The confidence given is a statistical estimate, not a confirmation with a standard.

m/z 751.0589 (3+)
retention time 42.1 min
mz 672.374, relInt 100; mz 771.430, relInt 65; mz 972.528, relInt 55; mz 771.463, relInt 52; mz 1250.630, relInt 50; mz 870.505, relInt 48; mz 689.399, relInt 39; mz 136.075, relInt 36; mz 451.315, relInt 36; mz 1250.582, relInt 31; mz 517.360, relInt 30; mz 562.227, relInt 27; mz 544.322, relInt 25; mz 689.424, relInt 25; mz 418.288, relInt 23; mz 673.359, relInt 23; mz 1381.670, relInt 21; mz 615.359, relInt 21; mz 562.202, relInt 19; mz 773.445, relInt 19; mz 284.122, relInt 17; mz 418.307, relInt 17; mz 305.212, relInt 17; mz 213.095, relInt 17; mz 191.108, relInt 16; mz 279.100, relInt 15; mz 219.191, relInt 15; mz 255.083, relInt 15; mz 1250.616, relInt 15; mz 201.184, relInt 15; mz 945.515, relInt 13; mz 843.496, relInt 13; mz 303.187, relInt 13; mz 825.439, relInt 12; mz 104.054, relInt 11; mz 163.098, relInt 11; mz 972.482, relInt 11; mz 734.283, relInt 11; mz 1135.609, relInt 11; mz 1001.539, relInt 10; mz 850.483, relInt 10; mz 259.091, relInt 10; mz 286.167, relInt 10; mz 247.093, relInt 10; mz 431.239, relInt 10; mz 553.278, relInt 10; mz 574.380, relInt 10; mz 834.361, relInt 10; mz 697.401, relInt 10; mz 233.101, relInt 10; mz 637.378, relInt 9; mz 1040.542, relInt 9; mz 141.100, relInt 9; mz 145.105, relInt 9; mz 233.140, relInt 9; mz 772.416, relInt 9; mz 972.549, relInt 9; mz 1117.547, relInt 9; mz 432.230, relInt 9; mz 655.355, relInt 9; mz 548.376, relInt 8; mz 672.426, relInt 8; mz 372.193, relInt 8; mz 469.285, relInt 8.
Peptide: (+304.21)-IVGDPGEYDMVVGAIQQR (99%)
PTMs: an iTRAQ 8-plex tag on the N-terminus | Monoisotopic mass: 2250.1621 Da | Precursor mass error: -3.2 ppm | Intensity explained: 39% | Backbone bonds with an ion: 12 of 17 | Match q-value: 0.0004
Annotated peaks: y6 (672.374); b7 (972.528); y8 (870.505); Y immonium (136.075); b2 (517.360); y4 (544.322); b4 (689.424); b10 (1381.670); y5 (615.359); internal PGE (284.122); whole tag (305.212); b9 (1250.616); b6 (843.496); M immonium (104.054); b8 (1135.609); y9 (1001.539); y3 (431.239); b3 (574.380); y6-17 (655.355)

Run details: The specimen is from Arachis hypogaea. The sample: run type: fraction series; material: shell; extract: high-pH reversed-phase peptide fraction; itraq channels: mixed treatment conditions. Proteins were digested with trypsin. Run on TripleTOF 5600.